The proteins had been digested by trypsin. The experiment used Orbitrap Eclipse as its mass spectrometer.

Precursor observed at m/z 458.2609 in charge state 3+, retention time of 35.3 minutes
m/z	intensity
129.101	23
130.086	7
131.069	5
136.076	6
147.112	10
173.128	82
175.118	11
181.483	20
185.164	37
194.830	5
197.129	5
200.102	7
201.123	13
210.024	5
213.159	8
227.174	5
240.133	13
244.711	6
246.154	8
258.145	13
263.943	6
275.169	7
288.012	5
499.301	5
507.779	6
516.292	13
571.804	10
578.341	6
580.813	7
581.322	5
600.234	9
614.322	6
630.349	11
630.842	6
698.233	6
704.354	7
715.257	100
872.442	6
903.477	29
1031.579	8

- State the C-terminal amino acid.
  Lysine, i.e. K.

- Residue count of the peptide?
  A total of 12 residues.

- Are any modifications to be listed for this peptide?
  No reportable modification.

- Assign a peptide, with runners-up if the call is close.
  {"LVEKGETDLIQK": 0.99}

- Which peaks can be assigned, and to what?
  129.10 [y1-H2O]; 130.09 [y1-NH3]; 147.11 [y1]; 185.16 [a2]; 213.16 [b2]; 258.15 [y2-NH3]; 275.17 [y2]; 507.78 [y9-NH3²⁺]; 516.29 [y9²⁺]; 571.80 [y10-H2O²⁺]; 580.81 [y10²⁺]; 630.35 [y11²⁺]; 872.44 [b8]; 903.48 [y8]; 1031.58 [y9]

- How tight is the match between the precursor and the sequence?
  Calculated m/z: 458.2609; error: -0.1 ppm.

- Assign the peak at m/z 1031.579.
  At m/z 1031.579: y9, corresponding to the last 9 residues (KGETDLIQK), charge 1+.

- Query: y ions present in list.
  y1, y2, y8, y9, y10 and y11.

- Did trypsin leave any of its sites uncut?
  Yes, 1: after K4.